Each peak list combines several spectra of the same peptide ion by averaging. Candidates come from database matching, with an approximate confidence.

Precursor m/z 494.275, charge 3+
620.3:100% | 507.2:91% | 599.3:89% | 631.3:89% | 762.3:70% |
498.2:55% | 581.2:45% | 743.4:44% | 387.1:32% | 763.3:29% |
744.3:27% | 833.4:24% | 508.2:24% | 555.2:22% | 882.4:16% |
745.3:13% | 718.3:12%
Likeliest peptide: RVNQTYVIATSTK (prob. 0.90)
Modifications: none
Formula: C64H109N19O21
Calculated monoisotopic mass: 1479.8045 Da
Share of listed intensity explained: 70%
Stretches of unproven order: R1-Q4, A9-K13
Fragment assignments: y5 = 507.2, y6 = 620.3, y8 = 882.4, b4 = 498.2, b5 = 599.3, b6 = 762.3, b5-H2O = 581.2, a7 = 833.4, y5 M+1 = 508.2, b6 M+1 = 763.3

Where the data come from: The sample was sourced from Zea mays. These are HCD spectra. Fragment masses are of low resolution, good to about 0.5 m/z.